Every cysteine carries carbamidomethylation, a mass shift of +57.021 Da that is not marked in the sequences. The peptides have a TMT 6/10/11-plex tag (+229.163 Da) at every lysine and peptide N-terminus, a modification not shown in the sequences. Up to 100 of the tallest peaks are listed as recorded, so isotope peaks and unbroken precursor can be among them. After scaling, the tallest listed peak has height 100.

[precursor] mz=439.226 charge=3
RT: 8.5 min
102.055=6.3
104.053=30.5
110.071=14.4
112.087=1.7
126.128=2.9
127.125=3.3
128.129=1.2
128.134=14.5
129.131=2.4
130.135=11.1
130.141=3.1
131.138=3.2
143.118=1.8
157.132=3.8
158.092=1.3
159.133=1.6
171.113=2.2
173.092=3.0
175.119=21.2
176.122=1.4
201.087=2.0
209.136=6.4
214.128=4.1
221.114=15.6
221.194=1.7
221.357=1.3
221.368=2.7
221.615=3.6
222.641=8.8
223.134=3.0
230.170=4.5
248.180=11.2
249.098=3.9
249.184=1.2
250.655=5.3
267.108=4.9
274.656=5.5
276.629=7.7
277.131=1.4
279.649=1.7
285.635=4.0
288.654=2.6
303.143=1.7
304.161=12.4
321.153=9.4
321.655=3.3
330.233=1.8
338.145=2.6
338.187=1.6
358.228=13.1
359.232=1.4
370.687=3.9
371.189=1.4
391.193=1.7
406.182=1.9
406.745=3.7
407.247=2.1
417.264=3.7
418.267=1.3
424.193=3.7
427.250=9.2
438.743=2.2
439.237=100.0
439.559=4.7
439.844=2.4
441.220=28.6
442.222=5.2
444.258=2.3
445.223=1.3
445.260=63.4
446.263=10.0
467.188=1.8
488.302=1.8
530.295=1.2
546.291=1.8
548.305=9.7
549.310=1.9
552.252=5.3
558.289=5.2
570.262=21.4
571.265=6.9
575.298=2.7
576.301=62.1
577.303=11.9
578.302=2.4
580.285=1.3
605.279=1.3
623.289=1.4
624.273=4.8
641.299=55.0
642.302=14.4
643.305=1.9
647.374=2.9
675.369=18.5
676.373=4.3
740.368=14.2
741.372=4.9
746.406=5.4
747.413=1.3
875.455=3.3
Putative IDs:
- QSMVAEHER [very high, 99%]
Mods: only the fixed ones
Elemental formula: C51[13C]4H91N16[15N]O18S
Theoretical neutral mass: 1314.6553 Da
Explained intensity: 75%
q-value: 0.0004
Precursor neutral mass: 1314.656 Da
Order not fixed by the main ion series: none
Fragment ions:
- b2, 445.260
- b3, 576.301
- y5, 641.299
- Imm-M, 104.053
- y3, 441.220
- y4, 570.262
- y1, 175.119
- b4, 675.369
- y3^2+, 221.114
- tag reporter, 128.134
- y5 13C, 642.302
- Imm-H, 110.071
- y6, 740.368
- b1, 358.228
- y2, 304.161
- b3 13C, 577.303
- tag reporter, 130.135
- b2 13C, 446.263
- a3, 548.305
- y5^2+, 321.153
- b2-H2O, 427.250
- y4-H2O^2+, 276.629
- y4 13C, 571.265
- Imm-E, 102.055
- b5, 746.406
- y4-H2O, 552.252
- y3 13C, 442.222
- b3-H2O, 558.289
- y6 13C, 741.372
- int EH, 267.108
- y5-NH3, 624.273
- intact tag, 230.170
- b4 13C, 676.373
- y4^2+, 285.635
- y6^2+, 370.687
- int EH-H2O, 249.098
- a2, 417.264
- y3-NH3, 424.193
- tag reporter, 127.125
- b6, 875.455
- y5^2+ 13C, 321.655
- tag reporter, 131.138
- tag reporter, 130.141
- int AE-CO, 173.092
- a4, 647.374
- tag reporter, 126.128
- int AEH, 338.145
- b3 13C2, 578.302
- tag reporter, 129.131
- int VA, 171.113
- int AE, 201.087
- y5 13C2, 643.305
- a3 13C, 549.310
- int VA-CO, 143.118
- int AEHE, 467.188
- a1, 330.233
- Imm-R-NH3, 112.087
- y5-H2O, 623.289
- y6^2+ 13C, 371.189
- b1 13C, 359.232
- y4-H2O^2+ 13C, 277.131
- y1 13C, 176.122
- b5 13C, 747.413
- y1-NH3, 158.092
- a2 13C, 418.267
- tag reporter, 128.129

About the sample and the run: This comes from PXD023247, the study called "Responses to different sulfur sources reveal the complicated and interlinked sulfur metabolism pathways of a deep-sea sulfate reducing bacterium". The specimen is from Oceanidesulfovibrio marinus. Recorded for this sample: run type: fraction series; strain: CS1; material: cells. Cleaved with trypsin. Fragmentation: HCD; instrument: Q Exactive Plus.